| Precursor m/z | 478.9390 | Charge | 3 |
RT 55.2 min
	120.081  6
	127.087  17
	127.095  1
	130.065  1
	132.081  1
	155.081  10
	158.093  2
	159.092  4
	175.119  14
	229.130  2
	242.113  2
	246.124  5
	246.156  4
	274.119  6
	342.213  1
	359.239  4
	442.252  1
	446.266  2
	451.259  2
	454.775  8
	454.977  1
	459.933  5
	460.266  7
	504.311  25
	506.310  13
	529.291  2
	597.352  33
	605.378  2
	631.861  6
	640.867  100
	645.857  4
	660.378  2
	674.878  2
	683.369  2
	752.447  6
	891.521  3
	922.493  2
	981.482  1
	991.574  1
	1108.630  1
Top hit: GPSWVRFVFLAR - very high, 99%
Share of listed intensity explained: 93%
Backbone bonds with an ion: 11 of 11
Protein: 8-oxo-dGDP phosphatase NUDT18 (NUDT18, Q6ZVK8)
Protein positions: 112-123
Protein's organism: Homo sapiens
Annotation:
- 120.08: imm. F
- 127.09: a(2)+
- 155.08: b(2)+
- 158.09: y(1)-NH3+
- 159.09: imm. W
- 175.12: y(1)+
- 229.13: y(2)-NH3+
- 242.11: b(3)+
- 246.12: internal SW-CO
- 246.16: y(2)+
- 274.12: internal SW
- 342.21: y(3)-NH3+
- 359.24: y(3)+
- 446.27: y(7)-NH3++
- 454.78: y(7)++
- 459.93: y(11)+++
- 460.27: y(11)+++ iso1
- 504.31: y(8)++
- 506.31: y(4)+
- 529.29: internal SWVR
- 597.35: y(9)++
- 605.38: y(5)+
- 631.86: y(10)-H2O++
- 640.87: y(10)++
- 683.37: b(6)+
- 752.45: y(6)+
- 891.52: y(7)-NH3+

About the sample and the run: Sample source (organism): Homo sapiens. The proteins had been digested by trypsin. Fragmentation used: HCD.